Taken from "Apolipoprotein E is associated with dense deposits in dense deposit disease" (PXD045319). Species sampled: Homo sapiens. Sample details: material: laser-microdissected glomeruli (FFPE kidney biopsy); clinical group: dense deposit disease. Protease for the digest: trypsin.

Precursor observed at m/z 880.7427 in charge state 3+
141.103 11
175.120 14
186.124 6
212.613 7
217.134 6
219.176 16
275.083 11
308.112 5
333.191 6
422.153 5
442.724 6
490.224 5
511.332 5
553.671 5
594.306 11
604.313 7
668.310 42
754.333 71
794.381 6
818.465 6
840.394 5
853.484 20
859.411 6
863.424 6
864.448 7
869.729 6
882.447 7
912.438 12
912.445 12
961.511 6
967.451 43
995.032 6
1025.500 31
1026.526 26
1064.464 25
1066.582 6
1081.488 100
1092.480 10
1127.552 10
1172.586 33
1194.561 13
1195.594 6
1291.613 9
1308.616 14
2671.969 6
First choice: [+57.0215]-KFSTM[+15.9949]PFLFC[+57.0215]NINNVC[+57.0215]NFASR
Confidence: moderate
Close rivals: K[+57.0215]FSTM[+15.9949]PFLFC[+57.0215]NINNVC[+57.0215]NFASR (very low)
Source protein: Collagen alpha-1(IV) chain (COL4A1, P02462) | Position in protein: 1496-1516 | Observed mass: 2639.206 Da
Fragment matches (first sequence): y1 = 175.12, y5 = 594.31, y6 = 754.33, y8 = 967.45, y9 = 1081.49, y10 = 1194.56, y11 = 1308.62, b1 = 186.12, b2 = 333.19, b5 = 668.31, b7 = 912.44, b8 = 1025.50, b9 = 1172.59, y9-NH3 = 1064.46, b5-CH4SO = 604.31, parent-CH4SO^3 = 859.41, C[+57.0215]N internal = 275.08, FC[+57.0215]N internal = 422.15